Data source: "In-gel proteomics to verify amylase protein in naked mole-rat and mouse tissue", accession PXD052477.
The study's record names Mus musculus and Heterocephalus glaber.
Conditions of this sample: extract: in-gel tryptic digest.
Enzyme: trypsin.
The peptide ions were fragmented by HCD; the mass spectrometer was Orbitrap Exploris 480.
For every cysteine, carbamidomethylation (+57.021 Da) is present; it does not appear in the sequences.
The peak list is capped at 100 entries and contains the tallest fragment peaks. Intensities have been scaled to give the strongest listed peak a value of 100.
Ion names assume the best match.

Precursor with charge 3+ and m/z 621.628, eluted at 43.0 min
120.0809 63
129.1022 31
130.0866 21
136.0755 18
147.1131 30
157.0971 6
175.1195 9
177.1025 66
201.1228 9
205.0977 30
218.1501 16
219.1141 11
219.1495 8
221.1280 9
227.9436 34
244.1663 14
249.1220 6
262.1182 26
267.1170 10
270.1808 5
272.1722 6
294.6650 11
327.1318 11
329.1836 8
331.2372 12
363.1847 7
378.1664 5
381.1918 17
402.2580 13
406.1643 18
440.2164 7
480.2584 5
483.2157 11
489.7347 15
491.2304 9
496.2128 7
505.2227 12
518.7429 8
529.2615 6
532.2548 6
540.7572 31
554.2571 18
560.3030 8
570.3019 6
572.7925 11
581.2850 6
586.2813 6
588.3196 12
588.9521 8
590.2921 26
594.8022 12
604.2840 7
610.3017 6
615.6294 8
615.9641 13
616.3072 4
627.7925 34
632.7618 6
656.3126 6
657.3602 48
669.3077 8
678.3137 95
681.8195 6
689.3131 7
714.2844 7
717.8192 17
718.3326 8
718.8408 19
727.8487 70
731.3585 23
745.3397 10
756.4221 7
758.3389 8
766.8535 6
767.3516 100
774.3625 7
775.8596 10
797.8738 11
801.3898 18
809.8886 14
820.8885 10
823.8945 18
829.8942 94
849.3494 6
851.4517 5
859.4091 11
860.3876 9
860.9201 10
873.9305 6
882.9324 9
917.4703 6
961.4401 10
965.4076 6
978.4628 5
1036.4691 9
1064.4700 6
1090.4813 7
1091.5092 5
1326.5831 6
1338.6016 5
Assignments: 175.12: y1 +R, 402.26: y3 +RA, 588.32: y5 +AD, 294.67: y5^2, 978.46: y9, 489.73: y9^2, 554.26: y10^2 +E, 627.79: y11^2 +F, 678.31: y12^2 +T, 727.85: y13^2 +V, 801.39: y14^2 +F, 829.89: y15^2 +G, 205.10: b2 +GF, 262.12: b3 +G, 859.41: y8-H2O, 860.39: y8-NH3, 961.44: y9-NH3, 1090.48: y10-NH3, 1338.60: y12-NH3, 669.31: y12-H2O^2, 718.84: y13-H2O^2, 820.89: y15-H2O^2, 177.10: a2, 615.63: precursor-H2O^3, 201.12: internal VT, 221.13: internal TF-CO, 249.12: internal TF, 378.17: internal TFE, 120.08: imm F, 615.96: precursor-H2O^3 M+1
Call: GFGFVTFETSSDADRAR [secure]
Mods: none; Formula: C81H119N23O28; Calculated mass: 1861.8595 Da; Matched intensity: 45%; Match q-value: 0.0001; Neutral mass: 1861.862 Da